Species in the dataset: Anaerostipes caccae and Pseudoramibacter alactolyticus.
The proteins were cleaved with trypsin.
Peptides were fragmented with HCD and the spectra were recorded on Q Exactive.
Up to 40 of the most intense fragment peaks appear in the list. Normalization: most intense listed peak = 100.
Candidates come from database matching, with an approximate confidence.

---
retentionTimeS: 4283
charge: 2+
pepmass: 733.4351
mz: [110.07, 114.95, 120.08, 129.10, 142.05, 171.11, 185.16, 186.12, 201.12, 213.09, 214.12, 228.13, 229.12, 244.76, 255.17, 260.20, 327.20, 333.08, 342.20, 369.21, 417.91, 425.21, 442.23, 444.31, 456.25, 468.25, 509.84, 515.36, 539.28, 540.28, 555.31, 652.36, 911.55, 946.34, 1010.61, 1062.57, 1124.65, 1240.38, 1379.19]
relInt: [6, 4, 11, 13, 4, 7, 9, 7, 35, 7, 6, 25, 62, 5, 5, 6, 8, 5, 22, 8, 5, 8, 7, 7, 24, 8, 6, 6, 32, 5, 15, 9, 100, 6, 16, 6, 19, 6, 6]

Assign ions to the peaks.
260.20: y2+ +LK, 444.31: y4+ +AI, 515.36: y5+ +A, 911.55: y9+, 1010.61: y10+ +V, 1124.65: y11+ +N, 229.12: b2+ +DL, 342.20: b3+ +L, 456.25: b4+ +N, 555.31: b5+ +V, 652.36: b6+ +P, 129.10: y1-H2O+, 201.12: a2+, 186.12: internal NV-CO, 213.09: internal PD, 214.12: internal NV, 228.13: internal LN, 327.20: internal LNV, 468.25: internal PDLAA, 539.28: internal PDLAAA

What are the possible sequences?
  DLLNVPDLAAAILK	99%

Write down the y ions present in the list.
y2, y4, y5, y9, y10 and y11.

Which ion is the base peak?
m/z 911.55 is identified as y9+, representing the last 9 residues (PDLAAAILK), charge 1+.

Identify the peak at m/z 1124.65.
Peak m/z 1124.65 -> y11+: the last 11 residues (NVPDLAAAILK), charge 1+.

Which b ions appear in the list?
b2, b3, b4, b5 and b6.